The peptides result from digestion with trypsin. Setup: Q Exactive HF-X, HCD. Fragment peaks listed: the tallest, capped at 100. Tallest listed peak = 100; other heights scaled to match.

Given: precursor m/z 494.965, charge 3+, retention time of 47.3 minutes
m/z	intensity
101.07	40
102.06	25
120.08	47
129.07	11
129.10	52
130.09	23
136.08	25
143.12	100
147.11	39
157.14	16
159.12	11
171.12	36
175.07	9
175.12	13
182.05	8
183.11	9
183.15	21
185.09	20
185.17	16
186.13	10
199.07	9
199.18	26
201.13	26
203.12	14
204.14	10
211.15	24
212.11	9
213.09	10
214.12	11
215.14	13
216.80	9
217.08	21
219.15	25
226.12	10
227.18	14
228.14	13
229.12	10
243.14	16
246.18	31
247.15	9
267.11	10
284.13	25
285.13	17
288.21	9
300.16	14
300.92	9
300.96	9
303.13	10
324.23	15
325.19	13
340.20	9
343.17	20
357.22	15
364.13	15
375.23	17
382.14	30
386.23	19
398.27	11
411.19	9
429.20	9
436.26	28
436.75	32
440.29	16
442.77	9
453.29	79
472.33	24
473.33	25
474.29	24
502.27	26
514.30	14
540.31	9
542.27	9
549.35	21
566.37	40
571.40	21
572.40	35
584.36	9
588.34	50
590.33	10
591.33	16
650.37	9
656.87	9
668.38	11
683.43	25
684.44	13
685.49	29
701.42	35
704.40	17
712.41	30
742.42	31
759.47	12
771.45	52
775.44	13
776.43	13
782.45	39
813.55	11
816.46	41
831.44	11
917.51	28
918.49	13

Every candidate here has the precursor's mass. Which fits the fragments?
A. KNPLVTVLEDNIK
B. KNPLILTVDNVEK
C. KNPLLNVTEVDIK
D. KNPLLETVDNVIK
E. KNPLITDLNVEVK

Selected: E, KNPLITDLNVEVK. b and y ions matched in the spectrum: 3 for A, 7 for B, 7 for C, 6 for D and 12 for E.

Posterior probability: 99%
Marked peaks:
ion	m/z
imm(E)	102.06
y1-H2O	129.10
y1-NH3	130.09
y1	147.11
b2-NH3	226.12
y2	246.18
int. PLI	324.23
int. NPL	325.19
b3	340.20
int. DLN	343.17
y3-H2O	357.22
y3	375.23
b4-NH3	436.26
b4	453.29
y4	474.29
int. PLITD	540.31
b5-NH3	549.35
b5	566.37
y5	588.34
y6	701.42
b7	782.45
y7	816.46
y8	917.51